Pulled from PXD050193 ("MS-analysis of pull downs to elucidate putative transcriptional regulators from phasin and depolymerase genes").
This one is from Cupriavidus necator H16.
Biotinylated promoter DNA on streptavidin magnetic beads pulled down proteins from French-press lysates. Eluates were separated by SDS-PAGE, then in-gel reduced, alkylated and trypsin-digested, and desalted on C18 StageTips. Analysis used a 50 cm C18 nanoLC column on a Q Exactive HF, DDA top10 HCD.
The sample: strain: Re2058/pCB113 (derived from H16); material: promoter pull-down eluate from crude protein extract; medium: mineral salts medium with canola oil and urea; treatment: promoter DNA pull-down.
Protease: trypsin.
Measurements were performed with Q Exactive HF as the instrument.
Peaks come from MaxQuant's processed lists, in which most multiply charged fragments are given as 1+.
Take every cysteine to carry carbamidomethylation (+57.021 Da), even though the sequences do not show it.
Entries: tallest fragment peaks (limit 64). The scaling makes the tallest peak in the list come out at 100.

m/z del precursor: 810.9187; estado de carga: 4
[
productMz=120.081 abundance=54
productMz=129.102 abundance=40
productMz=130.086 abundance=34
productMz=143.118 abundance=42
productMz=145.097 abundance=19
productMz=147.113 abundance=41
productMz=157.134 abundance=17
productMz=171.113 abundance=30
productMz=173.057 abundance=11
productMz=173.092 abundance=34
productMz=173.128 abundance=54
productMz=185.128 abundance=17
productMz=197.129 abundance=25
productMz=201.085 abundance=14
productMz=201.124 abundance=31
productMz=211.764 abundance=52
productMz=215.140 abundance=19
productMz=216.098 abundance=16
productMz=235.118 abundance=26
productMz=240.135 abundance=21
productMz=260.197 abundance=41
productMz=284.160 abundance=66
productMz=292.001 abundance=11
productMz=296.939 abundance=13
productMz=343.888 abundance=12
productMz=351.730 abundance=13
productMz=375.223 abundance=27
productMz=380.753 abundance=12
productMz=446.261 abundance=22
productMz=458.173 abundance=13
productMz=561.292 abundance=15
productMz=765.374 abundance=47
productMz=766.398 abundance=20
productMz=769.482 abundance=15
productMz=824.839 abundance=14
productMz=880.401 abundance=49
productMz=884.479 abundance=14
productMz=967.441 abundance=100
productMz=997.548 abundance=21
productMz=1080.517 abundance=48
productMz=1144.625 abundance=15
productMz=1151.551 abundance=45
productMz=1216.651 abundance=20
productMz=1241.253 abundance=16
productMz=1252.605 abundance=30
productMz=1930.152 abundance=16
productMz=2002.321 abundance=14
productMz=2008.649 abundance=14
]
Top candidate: VAPHLASHAIFATNTSGLSITALSDGFDADLK [almost certain, 99%]
Chemical formula: C144H226N38O47
Share of listed intensity explained: 75%
Bonds covered: 16 of 31
From protein: 3-hydroxyacyl-CoA dehydrogenase/enoyl-CoA hydratase family protein (H16_A0461, Q0KEG0)
Organism: Cupriavidus necator
Order taken from the database: V1-A2, P3-A9, A12-T15, S16-I20, G26-F27
What each peak is: 120.081 (imm F) | 129.102 (y(1)-18) | 130.086 (y(1)-17) | 143.118 (a(2)) | 145.097 (int. AT-28) | 147.113 (y(1)) | 157.134 (int. LA-28) | 171.113 (b(2)) | 173.057 (int. DG) | 173.092 (int. AT) | 173.128 (int. LS-28) | 185.128 (int. LA) | 197.129 (int. IT-18) | 201.124 (int. LS) | 215.140 (int. IT) | 216.098 (int. TN) | 235.118 (int. PH) | 260.197 (y(2)) | 375.223 (y(3)) | 446.261 (y(4)) | 561.292 (y(5)) | 765.374 (y(7)) | 766.398 (b(15)^2) | 880.401 (y(8)) | 884.479 (b(9)) | 967.441 (y(9)) | 997.548 (b(10)) | 1080.517 (y(10)) | 1144.625 (b(11)) | 1151.551 (y(11)) | 1252.605 (y(12))